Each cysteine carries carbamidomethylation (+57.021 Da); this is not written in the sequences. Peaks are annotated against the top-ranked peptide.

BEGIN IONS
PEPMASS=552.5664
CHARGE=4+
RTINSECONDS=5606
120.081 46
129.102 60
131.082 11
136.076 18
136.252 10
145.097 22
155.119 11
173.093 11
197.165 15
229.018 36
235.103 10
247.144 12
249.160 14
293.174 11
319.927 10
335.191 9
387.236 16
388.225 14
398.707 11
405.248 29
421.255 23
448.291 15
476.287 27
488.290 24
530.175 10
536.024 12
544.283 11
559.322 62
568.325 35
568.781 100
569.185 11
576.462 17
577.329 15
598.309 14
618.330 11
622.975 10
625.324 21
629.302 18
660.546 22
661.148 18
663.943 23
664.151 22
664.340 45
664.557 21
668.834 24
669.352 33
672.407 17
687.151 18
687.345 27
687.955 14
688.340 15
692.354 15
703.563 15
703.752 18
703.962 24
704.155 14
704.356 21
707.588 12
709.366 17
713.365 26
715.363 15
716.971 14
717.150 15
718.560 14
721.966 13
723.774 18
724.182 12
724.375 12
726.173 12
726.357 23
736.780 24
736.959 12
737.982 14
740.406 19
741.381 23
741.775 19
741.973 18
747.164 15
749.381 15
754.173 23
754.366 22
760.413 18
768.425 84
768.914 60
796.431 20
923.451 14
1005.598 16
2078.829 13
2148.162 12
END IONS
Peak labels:
| m/z | ion |
|---|---|
| 768.43 | y13^2+ |
| 559.32 | b5 |
| 120.08 | F immonium |
| 568.33 | y4 |
| 488.29 | b4 |
| 421.26 | y3 |
| 740.41 | y6 |
| 672.41 | b6 |
| 618.33 | y10-NH3^2+ |
| 335.19 | y5^2+ |
Call: KVM[+15.9949]LALPSVRQIDATFVRF, 0.90
Mods: oxidation on M3; Elemental formula: C101H167N27O26S; Theoretical neutral mass: 2206.2296 Da; Precursor error: +3.1 ppm; Backbone bonds with an ion: 7 of 18; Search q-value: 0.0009; Source protein: Protein phosphatase 1 regulatory subunit 7 (PPP1R7, Q15435); Protein positions: 342-360; Residues whose order the peaks leave open: K1-L4, P7-D13, V17-F19

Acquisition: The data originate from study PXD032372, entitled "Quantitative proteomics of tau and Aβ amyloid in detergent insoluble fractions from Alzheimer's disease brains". Organism: Homo sapiens. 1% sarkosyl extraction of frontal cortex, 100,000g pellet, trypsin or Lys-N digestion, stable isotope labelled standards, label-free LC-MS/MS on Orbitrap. The sample: material: frontal cortex; clinical group: Alzheimer's disease. The sample was digested using Lys-N. Spectra were acquired by HCD fragmentation; the instrument was Orbitrap Eclipse.